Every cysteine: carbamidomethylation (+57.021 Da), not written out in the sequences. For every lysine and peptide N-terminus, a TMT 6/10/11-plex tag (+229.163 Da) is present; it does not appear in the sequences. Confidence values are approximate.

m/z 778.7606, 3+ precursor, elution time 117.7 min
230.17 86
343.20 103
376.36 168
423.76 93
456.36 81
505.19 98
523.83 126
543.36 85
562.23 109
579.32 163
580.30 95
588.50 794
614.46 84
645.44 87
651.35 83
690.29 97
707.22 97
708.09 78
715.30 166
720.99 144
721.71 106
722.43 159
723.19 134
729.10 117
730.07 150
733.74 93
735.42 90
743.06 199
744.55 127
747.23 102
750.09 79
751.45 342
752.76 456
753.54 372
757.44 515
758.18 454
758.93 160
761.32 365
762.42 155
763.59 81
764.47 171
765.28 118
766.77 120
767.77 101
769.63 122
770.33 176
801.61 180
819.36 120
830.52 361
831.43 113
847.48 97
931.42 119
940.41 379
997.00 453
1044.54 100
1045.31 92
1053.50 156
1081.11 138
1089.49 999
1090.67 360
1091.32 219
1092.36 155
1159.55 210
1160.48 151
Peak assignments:
y(1) 376.36
y(2) 562.23
y(3) 690.29
y(4)(2+) 423.76
y(6)(2+) 523.83
y(7)(2+) 588.50
y(10)(2+) 752.76
y(14)(2+) 940.41
y(15)(2+) 997.00
b(1) 343.20
b(2) 456.36
b(3) 543.36
b(4) 614.46
b(5) 715.30
b(6) 830.52
b(7) 931.42
b(8) 1044.54
b(9) 1159.55
b(6)+i 831.43
b(9)+i 1160.48
Match: LLSATDTLDEAERQWK (confidence 99%)
Modifications: only the fixed ones; Molecular formula: C97[13C]8H170N24[15N]2O33; Backbone bonds with an ion: 14 of 15; Protein: Acetylcholinesterase (Ache, P21836); Residues: 570-585; Species: Mus musculus; Measured neutral mass: 2333.260 Da; Order not shown by the fragments: A11-E12

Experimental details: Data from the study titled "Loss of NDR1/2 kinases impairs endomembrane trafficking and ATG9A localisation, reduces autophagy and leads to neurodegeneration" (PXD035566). Derived from Mus musculus. Experimental condition: strain: C57BL/6J background; material: hippocampus; time: postnatal day 20; extract: total proteome (phospho-enrichment flow-through), high-pH reversed-phase fraction; tmt mix: 5 control and 5 Ndr1/2 double knockout hippocampi; fraction: high-pH fraction 4. Cleavage enzyme: trypsin. Recorded with CID fragmentation (instrument: Orbitrap Eclipse). Fragment m/z values are accurate only to about 0.5.